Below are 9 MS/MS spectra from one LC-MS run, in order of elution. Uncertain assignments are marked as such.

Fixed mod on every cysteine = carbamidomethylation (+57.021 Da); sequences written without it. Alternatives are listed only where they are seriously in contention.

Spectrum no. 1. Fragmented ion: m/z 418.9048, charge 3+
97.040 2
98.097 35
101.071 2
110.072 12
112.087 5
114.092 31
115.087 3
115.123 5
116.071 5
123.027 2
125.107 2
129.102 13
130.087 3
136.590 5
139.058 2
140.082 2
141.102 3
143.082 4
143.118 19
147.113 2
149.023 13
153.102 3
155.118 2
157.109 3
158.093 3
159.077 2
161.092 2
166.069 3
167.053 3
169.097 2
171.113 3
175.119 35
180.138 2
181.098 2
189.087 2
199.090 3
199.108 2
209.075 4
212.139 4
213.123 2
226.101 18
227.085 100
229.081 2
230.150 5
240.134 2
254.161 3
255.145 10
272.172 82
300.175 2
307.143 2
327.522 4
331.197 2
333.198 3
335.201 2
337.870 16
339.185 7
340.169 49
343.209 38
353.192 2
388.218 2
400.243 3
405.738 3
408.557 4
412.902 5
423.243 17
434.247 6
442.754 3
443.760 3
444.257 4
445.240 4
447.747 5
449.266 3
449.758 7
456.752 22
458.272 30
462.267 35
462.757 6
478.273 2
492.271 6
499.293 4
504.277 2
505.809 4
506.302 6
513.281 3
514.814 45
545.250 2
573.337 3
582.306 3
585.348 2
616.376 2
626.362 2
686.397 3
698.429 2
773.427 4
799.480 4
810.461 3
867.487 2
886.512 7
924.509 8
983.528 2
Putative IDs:
1. MISVRLPDAPR, very likely
Peak annotations:
272.172	y(2)+
343.209	y(3)+
175.119	y(1)+
456.752	b(8)++
255.145	y(2)-NH3+
492.271	b(9)++
412.902	precursor-H2O+++
136.590	y(2)++
447.747	b(8)-H2O++
112.087	imm R-NH3
157.109	y(1)-H2O+
158.093	y(1)-NH3+
254.161	y(2)-H2O+
983.528	b(9)+

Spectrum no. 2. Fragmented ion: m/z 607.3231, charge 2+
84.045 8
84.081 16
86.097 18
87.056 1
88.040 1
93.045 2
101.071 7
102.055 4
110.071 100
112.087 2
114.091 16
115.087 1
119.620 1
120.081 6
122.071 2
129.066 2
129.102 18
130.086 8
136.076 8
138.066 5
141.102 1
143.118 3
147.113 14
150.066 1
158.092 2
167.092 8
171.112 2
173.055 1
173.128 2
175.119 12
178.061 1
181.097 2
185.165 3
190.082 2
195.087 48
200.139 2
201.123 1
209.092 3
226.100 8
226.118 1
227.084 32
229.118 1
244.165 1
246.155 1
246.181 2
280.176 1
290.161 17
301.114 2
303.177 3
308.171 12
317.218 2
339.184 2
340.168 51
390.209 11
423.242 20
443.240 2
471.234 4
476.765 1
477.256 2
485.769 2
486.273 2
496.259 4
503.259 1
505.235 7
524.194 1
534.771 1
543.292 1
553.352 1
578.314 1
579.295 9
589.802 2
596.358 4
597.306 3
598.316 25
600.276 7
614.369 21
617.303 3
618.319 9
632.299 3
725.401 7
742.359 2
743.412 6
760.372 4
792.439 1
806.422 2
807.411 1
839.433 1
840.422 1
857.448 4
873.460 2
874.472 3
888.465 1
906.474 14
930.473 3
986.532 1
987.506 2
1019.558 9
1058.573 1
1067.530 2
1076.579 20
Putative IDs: not identified

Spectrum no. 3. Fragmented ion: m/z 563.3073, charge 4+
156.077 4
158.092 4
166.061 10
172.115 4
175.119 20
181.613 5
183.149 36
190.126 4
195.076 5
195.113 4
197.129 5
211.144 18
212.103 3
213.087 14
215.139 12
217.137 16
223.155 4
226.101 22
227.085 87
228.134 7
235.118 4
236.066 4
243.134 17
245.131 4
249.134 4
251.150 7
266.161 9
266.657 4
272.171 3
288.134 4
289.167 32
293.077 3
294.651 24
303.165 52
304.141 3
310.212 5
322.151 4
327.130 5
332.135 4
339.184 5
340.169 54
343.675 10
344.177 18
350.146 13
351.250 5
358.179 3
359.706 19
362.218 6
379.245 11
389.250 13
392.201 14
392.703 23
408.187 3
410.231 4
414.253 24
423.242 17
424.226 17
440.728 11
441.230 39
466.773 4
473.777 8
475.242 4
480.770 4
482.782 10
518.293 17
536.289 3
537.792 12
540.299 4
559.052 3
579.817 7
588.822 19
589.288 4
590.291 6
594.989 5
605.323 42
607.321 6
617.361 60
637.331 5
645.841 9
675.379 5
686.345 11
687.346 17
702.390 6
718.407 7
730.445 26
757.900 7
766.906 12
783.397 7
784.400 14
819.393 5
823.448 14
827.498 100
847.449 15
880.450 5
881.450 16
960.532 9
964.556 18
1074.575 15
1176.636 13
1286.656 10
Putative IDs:
1. DPIVNFELPIHLEKWFPR, very likely
Peak annotations:
303.165	y(4)++
605.323	y(4)+
294.651	y(4)-NH3++
175.119	y(1)+
847.449	y(13)-H2O++
213.087	b(2)+
823.448	b(14)++
686.345	b(6)+
718.407	y(11)++
195.076	b(2)-H2O+
158.092	y(1)-NH3+
272.171	y(2)+
559.052	precursor-NH3++++

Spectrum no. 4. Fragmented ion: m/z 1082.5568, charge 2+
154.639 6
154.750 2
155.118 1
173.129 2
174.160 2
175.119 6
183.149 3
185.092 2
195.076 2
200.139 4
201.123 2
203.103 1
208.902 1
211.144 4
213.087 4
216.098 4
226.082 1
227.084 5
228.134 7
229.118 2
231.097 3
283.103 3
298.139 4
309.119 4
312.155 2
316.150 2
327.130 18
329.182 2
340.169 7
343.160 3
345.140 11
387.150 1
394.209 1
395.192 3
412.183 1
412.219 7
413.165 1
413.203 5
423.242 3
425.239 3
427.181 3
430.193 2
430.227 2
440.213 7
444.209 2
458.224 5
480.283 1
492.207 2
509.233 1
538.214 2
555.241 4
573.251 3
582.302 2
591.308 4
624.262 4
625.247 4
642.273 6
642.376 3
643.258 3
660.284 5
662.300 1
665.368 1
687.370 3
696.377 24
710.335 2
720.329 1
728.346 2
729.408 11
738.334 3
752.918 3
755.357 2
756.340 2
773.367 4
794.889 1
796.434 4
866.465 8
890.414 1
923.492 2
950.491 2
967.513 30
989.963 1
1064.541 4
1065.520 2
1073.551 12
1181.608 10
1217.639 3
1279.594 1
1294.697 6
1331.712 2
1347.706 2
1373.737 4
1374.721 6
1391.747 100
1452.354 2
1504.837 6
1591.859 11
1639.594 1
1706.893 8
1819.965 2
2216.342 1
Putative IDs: unknown

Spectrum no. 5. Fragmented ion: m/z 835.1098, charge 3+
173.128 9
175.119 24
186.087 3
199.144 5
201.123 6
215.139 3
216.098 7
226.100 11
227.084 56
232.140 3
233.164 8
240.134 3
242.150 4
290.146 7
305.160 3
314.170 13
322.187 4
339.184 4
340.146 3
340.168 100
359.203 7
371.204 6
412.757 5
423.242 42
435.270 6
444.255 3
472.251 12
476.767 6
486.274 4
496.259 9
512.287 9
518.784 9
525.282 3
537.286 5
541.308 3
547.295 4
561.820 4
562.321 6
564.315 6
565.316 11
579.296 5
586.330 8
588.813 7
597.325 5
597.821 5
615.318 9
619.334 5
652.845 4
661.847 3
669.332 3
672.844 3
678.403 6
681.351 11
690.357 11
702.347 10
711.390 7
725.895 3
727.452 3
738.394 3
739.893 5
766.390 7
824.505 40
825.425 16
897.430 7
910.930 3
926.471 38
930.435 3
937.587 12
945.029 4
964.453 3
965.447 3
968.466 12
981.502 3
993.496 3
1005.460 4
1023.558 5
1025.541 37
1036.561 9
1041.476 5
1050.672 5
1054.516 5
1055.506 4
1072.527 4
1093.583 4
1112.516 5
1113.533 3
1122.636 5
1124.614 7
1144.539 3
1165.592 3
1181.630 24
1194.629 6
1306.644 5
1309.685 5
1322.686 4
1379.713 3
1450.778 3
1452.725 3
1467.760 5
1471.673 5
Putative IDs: no confident match

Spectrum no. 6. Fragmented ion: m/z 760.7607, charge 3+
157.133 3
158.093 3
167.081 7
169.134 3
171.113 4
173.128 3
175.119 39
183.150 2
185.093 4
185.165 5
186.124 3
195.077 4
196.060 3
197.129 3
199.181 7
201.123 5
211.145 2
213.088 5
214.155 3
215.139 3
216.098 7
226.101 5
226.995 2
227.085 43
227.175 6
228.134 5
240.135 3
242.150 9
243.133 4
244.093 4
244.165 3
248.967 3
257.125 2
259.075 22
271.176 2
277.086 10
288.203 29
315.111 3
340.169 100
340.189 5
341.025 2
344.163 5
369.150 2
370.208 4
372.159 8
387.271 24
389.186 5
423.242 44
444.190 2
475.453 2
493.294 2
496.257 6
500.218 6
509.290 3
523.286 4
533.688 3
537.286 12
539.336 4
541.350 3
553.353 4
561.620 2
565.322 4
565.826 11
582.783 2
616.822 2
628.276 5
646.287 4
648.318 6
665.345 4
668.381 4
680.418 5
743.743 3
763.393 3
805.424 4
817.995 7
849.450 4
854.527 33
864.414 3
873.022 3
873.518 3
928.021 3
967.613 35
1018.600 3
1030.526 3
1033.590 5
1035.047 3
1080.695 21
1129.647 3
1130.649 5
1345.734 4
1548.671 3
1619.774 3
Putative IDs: no confident match

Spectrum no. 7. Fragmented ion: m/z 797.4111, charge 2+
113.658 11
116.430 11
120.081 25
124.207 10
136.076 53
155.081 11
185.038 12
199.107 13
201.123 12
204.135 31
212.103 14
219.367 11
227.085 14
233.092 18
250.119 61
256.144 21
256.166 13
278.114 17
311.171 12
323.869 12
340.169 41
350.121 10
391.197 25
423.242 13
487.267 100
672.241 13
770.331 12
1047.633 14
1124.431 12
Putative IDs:
1. NYLDWLTSIPWGK with an M+1 precursor, long shot
2. NIYNWRVKETDR, long shot
Peak annotations for the first candidate:
487.267	y(4)+
250.119	a(2)+
136.076	imm Y
204.135	y(2)+
391.197	b(3)+
278.114	b(2)+
201.123	internal SI

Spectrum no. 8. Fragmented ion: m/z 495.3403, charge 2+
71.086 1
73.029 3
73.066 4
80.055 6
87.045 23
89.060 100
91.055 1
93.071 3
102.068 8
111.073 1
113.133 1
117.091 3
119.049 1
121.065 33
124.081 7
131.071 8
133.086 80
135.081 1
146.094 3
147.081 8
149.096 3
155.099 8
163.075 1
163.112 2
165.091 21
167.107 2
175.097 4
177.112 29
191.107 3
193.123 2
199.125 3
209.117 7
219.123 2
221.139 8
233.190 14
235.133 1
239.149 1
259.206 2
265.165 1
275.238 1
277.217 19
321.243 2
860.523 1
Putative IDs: unassigned

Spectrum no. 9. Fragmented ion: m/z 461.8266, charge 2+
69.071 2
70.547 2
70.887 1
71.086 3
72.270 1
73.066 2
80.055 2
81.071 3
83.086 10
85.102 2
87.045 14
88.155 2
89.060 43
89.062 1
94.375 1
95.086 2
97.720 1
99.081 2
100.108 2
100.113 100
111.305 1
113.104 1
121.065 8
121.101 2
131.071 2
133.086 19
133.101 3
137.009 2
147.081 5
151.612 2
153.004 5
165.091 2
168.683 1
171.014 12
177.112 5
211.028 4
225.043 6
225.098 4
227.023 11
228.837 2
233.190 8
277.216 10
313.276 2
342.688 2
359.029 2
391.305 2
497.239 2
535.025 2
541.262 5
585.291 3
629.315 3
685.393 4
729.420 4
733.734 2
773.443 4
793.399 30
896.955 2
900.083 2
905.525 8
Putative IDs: unassigned

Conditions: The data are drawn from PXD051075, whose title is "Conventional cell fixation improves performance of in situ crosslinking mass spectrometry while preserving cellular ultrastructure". Organisms in this study: Escherichia coli and Homo sapiens. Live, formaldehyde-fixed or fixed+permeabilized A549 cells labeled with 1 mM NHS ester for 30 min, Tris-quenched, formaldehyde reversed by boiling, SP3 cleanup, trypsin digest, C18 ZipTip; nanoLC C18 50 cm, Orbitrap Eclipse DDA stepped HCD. Conditions of this sample: strain: A549; material: cells; treatment: 4% formaldehyde fixation + 0.1% Triton X-100 permeabilization; dose: 1 mM labeling reagent; time: 30 min labeling; medium: Ham's F-12K with 10% FBS. Proteolytic enzyme: trypsin. Fragment spectra were generated by HCD and measured on Orbitrap Eclipse.